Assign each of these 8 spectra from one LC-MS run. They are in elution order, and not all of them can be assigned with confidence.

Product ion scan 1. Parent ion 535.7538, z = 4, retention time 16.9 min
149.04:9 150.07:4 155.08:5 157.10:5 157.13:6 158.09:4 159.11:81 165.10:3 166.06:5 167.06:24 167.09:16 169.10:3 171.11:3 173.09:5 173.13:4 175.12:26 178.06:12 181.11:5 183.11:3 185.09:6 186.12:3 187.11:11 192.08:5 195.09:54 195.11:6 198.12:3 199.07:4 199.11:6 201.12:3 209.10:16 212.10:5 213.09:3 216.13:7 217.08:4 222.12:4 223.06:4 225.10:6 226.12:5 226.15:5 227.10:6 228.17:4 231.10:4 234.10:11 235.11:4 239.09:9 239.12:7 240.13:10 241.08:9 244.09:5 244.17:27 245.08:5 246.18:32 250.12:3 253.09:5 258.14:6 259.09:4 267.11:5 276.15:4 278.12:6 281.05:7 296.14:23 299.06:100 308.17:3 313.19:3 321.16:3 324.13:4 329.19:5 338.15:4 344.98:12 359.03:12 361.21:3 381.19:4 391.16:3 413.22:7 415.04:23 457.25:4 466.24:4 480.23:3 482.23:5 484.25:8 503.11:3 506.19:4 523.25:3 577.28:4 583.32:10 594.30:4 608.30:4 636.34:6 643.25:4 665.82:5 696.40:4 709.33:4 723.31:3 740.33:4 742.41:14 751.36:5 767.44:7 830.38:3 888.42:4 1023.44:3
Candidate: SVGHTPSKEEEAHDFQDVK (95%)
Molecular formula: C91H138N26O34
Share of listed intensity explained: 20%
Residues whose order the peaks leave open: S1-V2, G3-H4, P6-E11, F15-Q16, V18-K19
Peak labels: {"a2": 159.11, "b2-18": 169.10, "y3^2": 181.11, "b2": 187.11, "a3": 216.13, "b3-18": 226.12, "y2-18": 228.17, "y2": 246.18, "y3": 361.21, "b4": 381.19, "y8^2": 480.23, "b5": 482.23, "y5": 636.34, "y6": 751.36, "y7": 888.42}

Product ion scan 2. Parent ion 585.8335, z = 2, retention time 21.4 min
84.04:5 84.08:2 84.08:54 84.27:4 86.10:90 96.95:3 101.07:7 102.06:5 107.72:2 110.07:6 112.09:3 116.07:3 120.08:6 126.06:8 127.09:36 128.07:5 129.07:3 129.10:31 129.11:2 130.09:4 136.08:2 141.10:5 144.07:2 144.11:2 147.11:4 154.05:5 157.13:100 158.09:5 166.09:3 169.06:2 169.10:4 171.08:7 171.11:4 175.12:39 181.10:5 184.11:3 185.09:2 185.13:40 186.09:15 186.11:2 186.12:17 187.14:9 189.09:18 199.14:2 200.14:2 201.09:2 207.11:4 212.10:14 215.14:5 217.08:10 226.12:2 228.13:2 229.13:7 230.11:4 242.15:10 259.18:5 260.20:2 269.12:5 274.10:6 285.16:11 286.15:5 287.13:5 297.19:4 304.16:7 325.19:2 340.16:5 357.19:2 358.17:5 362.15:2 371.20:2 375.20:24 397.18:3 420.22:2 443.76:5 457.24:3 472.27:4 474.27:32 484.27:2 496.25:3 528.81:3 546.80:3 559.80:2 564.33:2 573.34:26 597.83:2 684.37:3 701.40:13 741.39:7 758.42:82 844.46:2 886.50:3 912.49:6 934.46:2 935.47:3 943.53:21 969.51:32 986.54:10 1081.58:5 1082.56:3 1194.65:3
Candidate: unknown

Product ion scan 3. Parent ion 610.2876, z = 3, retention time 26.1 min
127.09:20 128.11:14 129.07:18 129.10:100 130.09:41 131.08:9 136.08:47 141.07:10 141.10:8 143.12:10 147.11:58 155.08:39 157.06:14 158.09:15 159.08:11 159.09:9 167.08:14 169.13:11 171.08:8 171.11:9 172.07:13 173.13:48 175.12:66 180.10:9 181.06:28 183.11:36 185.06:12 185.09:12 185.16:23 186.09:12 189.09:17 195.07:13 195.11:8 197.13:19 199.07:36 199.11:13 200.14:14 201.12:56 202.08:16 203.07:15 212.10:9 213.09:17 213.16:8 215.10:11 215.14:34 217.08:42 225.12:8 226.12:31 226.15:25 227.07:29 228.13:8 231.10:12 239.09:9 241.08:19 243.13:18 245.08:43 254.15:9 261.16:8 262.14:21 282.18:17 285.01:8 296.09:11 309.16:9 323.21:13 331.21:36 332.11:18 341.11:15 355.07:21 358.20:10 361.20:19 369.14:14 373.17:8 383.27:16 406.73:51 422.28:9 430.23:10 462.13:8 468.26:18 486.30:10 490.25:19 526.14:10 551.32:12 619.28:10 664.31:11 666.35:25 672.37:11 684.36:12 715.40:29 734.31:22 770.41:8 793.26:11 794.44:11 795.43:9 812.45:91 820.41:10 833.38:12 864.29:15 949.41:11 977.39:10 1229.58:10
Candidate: EDNSDELVDPPKVEDK (90%)
Molecular formula: C76H121N19O33
Share of listed intensity explained: 33%
Residues whose order the peaks leave open: E1-D2, N3-D9, P11-K12, V13-E14
Peak labels: {"y1-18": 129.10, "y1-17": 130.09, "y1": 147.11, "a2": 217.08, "b2-18": 227.07, "b2": 245.08, "y2": 262.14, "int. PPK": 323.21, "int. SDE": 332.11, "b3-18": 341.11, "y6^2": 358.20, "y3-18": 373.17, "y7^2": 406.73, "int. PPKV": 422.28, "y4": 490.25, "int. PPKVE": 551.32, "int. PPKVED": 666.35, "y6": 715.40, "y7-18": 794.44, "y7": 812.45}

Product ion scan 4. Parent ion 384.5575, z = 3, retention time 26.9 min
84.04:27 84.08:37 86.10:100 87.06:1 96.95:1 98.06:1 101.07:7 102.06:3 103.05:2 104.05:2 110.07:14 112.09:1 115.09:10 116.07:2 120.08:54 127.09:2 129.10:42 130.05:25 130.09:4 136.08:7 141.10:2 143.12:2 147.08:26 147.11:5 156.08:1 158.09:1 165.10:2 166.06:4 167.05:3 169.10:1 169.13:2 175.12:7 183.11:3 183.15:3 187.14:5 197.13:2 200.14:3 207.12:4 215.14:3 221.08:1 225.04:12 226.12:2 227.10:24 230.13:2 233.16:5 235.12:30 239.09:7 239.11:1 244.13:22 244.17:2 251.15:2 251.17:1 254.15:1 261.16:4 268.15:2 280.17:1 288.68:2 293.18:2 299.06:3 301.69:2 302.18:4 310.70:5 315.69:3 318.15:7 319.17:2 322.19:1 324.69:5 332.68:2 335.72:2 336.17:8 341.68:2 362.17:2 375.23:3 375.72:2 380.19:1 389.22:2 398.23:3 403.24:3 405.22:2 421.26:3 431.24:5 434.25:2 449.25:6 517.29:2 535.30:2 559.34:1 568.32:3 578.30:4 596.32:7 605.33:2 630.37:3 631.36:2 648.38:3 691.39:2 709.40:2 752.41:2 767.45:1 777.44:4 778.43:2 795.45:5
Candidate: AKPHTIFLPQ (50%) or AKPHTLFLPQ (50%)
Leucine and isoleucine cannot be told apart here.
Peak labels, assuming the first: {"immonium Q-17": 84.04, "immonium K-17": 84.08, "immonium L/I": 86.10, "immonium Q": 101.07, "immonium H": 110.07, "immonium F": 120.08, "y1-17": 130.05, "y1": 147.08, "b2-17": 183.11, "int. TI-28": 187.14, "int. TI-18": 197.13, "b2": 200.14, "int. PH-28": 207.12, "int. TI": 215.14, "y2-18": 226.12, "y2-17": 227.10, "int. IF-28": 233.16, "int. PH": 235.12, "int. HT": 239.11, "y2": 244.13, "int. IF": 261.16, "b5^2": 268.15, "b3-17": 280.17, "b6-18^2": 315.69, "int. PHT-18": 318.15, "b6^2": 324.69, "int. PHT": 336.17, "b7-18^2": 389.22, "b7^2": 398.23, "b4": 434.25, "int. PHTI": 449.25, "b5-18": 517.29, "b5": 535.30, "int. PHTIF": 596.32, "b6-18": 630.37, "b6-17": 631.36, "b6": 648.38, "int. PHTIFL": 709.40, "a7": 767.45, "b7-18": 777.44, "b7": 795.45}

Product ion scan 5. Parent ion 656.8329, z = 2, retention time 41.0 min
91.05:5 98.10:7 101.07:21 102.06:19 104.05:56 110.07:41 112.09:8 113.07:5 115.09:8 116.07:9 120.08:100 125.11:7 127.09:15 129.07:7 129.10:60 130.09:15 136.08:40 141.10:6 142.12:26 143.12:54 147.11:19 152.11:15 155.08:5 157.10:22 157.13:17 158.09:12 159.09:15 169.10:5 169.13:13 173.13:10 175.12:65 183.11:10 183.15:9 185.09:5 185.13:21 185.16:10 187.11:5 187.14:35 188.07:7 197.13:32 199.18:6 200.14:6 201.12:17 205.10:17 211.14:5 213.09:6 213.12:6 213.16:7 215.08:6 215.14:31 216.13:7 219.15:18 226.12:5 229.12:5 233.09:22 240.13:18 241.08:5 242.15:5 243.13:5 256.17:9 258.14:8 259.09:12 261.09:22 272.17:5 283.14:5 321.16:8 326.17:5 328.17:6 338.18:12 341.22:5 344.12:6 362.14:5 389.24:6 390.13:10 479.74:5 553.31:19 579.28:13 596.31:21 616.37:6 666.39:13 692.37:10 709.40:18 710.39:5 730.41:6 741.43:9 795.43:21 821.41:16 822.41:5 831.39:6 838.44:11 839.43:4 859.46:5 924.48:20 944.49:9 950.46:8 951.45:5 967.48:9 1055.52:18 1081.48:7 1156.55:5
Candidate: no peptide assigned

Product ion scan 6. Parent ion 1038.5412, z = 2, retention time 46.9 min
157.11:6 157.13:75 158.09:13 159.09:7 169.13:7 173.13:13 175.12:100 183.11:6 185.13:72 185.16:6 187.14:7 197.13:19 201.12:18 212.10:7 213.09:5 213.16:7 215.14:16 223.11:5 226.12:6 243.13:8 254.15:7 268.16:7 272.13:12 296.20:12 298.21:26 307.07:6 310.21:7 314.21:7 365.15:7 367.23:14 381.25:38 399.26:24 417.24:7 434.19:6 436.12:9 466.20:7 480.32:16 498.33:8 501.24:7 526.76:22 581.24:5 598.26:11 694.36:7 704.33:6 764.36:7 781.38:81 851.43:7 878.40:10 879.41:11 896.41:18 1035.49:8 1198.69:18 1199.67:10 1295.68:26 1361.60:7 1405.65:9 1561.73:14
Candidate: AILTVLSPNDRN(deam)SYNLER (80%)
Peak labels: {"y1-18": 157.11, "a2": 157.13, "y1-17": 158.09, "int. TV-28": 173.13, "y1": 175.12, "int. TV-18": 183.11, "b2": 185.13, "int. VL-28": 185.16, "int. LT-28": 187.14, "int. LT-18": 197.13, "int. TV": 201.12, "int. PN": 212.10, "int. VL": 213.16, "int. LT": 215.14, "int. LE": 243.13, "int. DR": 272.13, "int. LTV-18": 296.20, "b3": 298.21, "int. LTV": 314.21, "b4-18": 381.25, "b4": 399.26, "y3": 417.24, "b5-18": 480.32, "b5": 498.33, "int. PNDRN(deam)": 598.26, "y5": 694.36, "y6-17": 764.36, "y6": 781.38, "y7-18": 878.40, "y7": 896.41, "y8-17": 1035.49, "b12": 1295.68, "y11-17": 1361.60, "y13-17": 1561.73}

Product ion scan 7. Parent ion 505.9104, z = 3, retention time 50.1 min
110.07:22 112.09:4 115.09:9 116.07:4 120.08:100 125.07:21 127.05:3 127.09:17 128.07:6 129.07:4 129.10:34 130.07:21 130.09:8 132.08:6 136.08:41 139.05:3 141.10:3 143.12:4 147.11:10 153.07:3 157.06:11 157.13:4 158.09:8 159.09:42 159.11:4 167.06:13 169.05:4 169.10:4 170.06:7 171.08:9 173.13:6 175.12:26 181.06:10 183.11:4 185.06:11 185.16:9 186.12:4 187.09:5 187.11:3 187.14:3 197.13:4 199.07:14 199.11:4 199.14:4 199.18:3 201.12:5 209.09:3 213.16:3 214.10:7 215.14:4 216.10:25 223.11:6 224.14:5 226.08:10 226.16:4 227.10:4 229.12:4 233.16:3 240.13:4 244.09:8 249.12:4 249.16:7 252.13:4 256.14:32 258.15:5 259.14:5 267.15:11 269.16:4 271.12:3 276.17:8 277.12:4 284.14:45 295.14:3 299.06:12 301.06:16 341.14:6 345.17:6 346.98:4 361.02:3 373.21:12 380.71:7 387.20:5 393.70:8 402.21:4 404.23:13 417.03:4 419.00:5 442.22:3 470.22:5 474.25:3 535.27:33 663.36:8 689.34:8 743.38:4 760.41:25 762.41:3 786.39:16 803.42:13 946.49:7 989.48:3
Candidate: NEPWWPK(carb)MQTR (75%)
Peak labels: {"immonium R-17": 112.09, "y1-17": 158.09, "immonium W": 159.09, "y1": 175.12, "a2": 216.10, "b2-18": 226.08, "b2": 244.09, "y2-17": 259.14, "y2": 276.17, "b3": 341.14, "y5-17^2": 345.17, "y3-17": 387.20, "y6-17^2": 393.70, "y6^2": 402.21, "y3": 404.23, "int. PWW": 470.22, "y4": 535.27, "y5-17": 689.34, "y6-17": 786.39, "y6": 803.42, "y7": 989.48}

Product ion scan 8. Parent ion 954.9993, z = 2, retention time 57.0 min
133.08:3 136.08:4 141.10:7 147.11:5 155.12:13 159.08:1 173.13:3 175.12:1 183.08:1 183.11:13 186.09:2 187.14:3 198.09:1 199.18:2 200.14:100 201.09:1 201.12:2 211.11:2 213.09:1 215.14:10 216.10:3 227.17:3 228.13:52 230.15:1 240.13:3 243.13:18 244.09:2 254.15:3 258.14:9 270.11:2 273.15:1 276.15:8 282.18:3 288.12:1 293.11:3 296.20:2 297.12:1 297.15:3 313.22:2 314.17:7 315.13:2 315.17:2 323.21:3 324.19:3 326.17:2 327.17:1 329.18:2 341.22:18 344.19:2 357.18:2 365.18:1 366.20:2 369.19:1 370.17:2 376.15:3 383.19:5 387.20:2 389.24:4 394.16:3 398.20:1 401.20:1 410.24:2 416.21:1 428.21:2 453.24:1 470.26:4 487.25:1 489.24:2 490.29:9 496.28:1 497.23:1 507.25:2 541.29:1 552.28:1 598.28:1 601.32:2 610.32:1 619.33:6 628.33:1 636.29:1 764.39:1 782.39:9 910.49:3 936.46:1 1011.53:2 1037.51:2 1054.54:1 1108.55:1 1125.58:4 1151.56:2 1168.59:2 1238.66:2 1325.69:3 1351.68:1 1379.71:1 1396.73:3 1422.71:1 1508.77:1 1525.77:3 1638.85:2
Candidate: NILEASLNTK(carb)YETIEK (90%)
Molecular formula: C83H137N21O30
Share of listed intensity explained: 77%
Residues whose order the peaks leave open: N1-I2, T9-K10
Peak labels: {"immonium Y": 136.08, "y1": 147.11, "int. AS": 159.08, "int. SL-28": 173.13, "int. EA-18": 183.08, "int. SL-18": 183.11, "int. TI-28": 187.14, "int. NT-18": 198.09, "int. IL-28": 199.18, "a2": 200.14, "int. EA": 201.09, "int. SL": 201.12, "b2-17": 211.11, "int. TI": 215.14, "int. NT": 216.10, "int. IL": 227.17, "b2": 228.13, "int. LE": 243.13, "y2-18": 258.14, "int. EAS-18": 270.11, "int. TK(carb)": 273.15, "y2": 276.15, "int. EAS": 288.12, "int. YE": 293.11, "int. SLN-18": 297.15, "a3": 313.22, "int. LEA": 314.17, "int. SLN": 315.17, "b3-18": 323.21, "b3-17": 324.19, "int. LNT": 329.18, "b3": 341.22, "int. NTK(carb)-18": 369.19, "int. YET-18": 376.15, "int. NTK(carb)": 387.20, "y3": 389.24, "int. YET": 394.16, "int. LEAS": 401.20, "int. SLNT": 416.21, "b4": 470.26, "y4": 490.29, "b5": 541.29, "y5-18": 601.32, "b6-18": 610.32, "y5": 619.33, "b6": 628.33, "y6-18": 764.39, "y6": 782.39, "y7-17": 936.46, "y8-17": 1037.51, "y8": 1054.54, "y9-17": 1151.56, "y9": 1168.59, "y11-17": 1351.68, "y12-17": 1422.71}

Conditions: Protease: trypsin. Spectra were acquired by HCD fragmentation.